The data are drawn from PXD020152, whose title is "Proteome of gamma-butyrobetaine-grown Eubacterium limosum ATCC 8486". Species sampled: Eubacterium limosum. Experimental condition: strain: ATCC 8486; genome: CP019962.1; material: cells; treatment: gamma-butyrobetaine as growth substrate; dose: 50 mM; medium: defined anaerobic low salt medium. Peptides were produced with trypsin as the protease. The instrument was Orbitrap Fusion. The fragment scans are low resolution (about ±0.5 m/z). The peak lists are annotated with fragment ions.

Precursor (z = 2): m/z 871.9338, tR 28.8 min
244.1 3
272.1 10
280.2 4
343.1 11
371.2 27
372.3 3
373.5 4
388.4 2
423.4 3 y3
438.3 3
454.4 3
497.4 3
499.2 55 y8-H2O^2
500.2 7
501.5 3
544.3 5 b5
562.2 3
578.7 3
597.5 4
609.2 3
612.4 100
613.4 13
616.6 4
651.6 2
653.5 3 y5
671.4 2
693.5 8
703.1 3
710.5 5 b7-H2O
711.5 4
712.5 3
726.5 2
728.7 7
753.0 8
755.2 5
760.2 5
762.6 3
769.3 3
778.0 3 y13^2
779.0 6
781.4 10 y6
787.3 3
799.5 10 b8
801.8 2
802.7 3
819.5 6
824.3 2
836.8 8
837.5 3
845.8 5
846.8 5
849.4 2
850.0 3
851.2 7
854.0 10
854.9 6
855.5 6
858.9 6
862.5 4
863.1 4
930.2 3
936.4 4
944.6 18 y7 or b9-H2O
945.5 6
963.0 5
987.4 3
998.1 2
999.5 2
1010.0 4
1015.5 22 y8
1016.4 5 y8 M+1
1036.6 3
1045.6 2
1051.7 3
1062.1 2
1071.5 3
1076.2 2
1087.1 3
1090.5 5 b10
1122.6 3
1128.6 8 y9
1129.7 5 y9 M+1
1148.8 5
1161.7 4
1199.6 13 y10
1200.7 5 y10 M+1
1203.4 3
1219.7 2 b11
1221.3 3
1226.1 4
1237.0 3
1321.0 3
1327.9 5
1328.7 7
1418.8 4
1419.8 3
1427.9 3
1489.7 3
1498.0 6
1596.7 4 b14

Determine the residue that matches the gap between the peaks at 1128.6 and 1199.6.
Subtraction gives 71.0, which matches the residue mass of alanine (A) (71.0).

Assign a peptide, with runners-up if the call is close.
TSQVQALAYQETFEK, probability 0.99

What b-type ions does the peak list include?
b5, b8, b10, b11 and b14.

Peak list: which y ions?
y3, y5, y6, y8, y9, y10 and y13.

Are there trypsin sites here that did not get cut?
It has none.